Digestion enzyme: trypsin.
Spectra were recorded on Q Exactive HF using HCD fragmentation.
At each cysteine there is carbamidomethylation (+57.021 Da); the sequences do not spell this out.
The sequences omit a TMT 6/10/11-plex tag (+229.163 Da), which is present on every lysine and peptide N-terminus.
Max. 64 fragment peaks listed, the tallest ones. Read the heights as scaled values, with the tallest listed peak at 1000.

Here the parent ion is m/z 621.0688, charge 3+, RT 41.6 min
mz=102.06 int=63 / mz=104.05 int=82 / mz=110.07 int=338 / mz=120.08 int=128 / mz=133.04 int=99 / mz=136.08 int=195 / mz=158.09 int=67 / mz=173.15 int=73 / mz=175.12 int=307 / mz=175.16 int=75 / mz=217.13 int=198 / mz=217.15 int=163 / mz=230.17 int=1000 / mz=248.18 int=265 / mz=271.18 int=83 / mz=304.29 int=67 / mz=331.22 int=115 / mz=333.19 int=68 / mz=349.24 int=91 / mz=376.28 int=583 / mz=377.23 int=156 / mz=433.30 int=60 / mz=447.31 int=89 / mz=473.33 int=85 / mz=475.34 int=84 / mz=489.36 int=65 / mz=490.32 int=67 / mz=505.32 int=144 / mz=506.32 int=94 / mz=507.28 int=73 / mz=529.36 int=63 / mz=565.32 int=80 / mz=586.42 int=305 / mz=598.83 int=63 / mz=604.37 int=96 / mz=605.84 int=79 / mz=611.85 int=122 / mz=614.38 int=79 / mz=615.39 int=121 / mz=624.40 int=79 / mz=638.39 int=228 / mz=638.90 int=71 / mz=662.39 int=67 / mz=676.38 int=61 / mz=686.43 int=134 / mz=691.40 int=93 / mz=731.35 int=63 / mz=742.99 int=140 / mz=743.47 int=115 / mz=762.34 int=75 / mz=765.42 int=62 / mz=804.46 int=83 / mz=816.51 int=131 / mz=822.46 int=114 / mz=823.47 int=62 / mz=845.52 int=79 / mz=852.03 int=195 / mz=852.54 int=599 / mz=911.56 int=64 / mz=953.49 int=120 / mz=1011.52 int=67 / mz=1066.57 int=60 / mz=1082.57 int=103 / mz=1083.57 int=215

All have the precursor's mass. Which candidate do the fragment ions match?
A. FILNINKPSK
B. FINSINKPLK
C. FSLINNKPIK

Select B (FINSINKPLK). Series b and y, matched ions: 5 for A, 11 for B and 7 for C.

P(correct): 0.99
Annotated peaks: {"376.28": "y1", "489.36": "y2", "586.42": "y3", "529.36": "y5 2+", "686.43": "y8 2+", "742.99": "y9 2+", "490.32": "b2", "604.37": "b3", "691.40": "b4", "638.39": "b7 2+", "743.47": "b9 2+", "349.24": "a1", "615.39": "prec-NH3 3+", "120.08": "immonium F", "230.17": "cleaved tag"}